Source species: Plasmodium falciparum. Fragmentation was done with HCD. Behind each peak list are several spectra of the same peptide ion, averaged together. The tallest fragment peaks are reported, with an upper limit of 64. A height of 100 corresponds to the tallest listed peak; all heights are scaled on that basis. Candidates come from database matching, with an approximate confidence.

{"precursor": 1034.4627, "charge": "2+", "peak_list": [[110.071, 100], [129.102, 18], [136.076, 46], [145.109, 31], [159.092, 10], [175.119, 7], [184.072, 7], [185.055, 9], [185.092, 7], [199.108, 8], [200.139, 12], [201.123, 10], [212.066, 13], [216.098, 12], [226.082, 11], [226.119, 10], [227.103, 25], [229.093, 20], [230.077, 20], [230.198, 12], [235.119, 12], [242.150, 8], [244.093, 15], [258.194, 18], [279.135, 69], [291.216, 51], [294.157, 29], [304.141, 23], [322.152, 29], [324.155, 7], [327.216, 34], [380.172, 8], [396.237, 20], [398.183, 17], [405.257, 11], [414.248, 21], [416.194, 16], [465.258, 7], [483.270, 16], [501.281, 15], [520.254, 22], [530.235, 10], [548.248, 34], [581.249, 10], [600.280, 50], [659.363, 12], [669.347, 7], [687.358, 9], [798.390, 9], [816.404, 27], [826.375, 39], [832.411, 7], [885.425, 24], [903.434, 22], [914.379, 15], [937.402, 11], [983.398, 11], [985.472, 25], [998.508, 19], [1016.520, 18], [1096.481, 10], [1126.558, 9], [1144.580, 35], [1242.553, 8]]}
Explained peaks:
* 279.135 = y2
* 416.194 = y3
* 600.280 = y5
* 826.375 = y7
* 258.194 = b1
* 914.379 = b6
* 1242.553 = b9
* 398.183 = y3-18
* 937.402 = y8-17
* 327.216 = b2-98
* 414.248 = b3-98
* 501.281 = b4-98
* 581.249 = b4-18
* 687.358 = b5-98
* 816.404 = b6-98
* 903.434 = b7-98
* 983.398 = b7-18
* 1016.520 = b8-98
* 1096.481 = b8-18
* 1144.580 = b9-98
* 230.198 = a1
* 985.472 = p-98(2+)
* 185.092 = int PS
* 199.108 = int PE-28
* 201.123 = int SL
* 226.119 = int QP
* 227.103 = int PE
* 235.119 = int HP
* 242.150 = int LQ
* 304.141 = int PSH-18
* 322.152 = int PSH
* 324.155 = int PEP
* 548.248 = int PEPSH
* 110.071 = immonium H
* 136.076 = immonium Y
* 159.092 = immonium W
* 145.109 = tag ion
Match: [+144.1021]-LS[+79.9663]SSWESLQPEPSHPY (0.75); [+144.1021]-LSS[+79.9663]SWESLQPEPSHPY (0.20); [+144.1021]-LSSS[+79.9663]WESLQPEPSHPY (0.05)
Same sequence; the site is what is uncertain.